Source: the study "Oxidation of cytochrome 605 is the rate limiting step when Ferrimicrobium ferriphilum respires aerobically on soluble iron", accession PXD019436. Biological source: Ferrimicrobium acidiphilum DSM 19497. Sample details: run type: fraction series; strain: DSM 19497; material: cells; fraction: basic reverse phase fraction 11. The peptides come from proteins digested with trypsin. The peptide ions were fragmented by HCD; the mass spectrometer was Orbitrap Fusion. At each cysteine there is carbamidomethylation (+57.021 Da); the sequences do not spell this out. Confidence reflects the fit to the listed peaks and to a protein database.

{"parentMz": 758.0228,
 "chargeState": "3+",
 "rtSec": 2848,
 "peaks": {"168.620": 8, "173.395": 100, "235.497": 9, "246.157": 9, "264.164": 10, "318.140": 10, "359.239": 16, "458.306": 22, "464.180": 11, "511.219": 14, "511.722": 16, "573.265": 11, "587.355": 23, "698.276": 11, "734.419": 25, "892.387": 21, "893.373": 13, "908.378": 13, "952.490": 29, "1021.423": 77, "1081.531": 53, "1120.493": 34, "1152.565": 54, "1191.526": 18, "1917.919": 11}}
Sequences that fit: {"TARDEGFDEVAEW[+31.9898]FEVLAR": "probable"}
Formula: C100H146N26O35 | Calculated monoisotopic mass: 2271.0444 Da | Error: +1.0 ppm | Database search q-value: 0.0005 | Taxon: Ferrimicrobium acidiphilum | Observed mass: 2271.047 Da | Stretches of unproven order: T1-E5, G6-D8, A18-R19
Fragment assignments: 246.157 y2, 359.239 y3, 458.306 y4, 587.355 y5, 734.419 y6, 952.490 y7, 1081.531 y8, 1152.565 y9, 573.265 b5, 892.387 b8, 1021.423 b9, 511.219 b9^2, 1120.493 b10, 1191.526 b11, 511.722 b9^2 isotope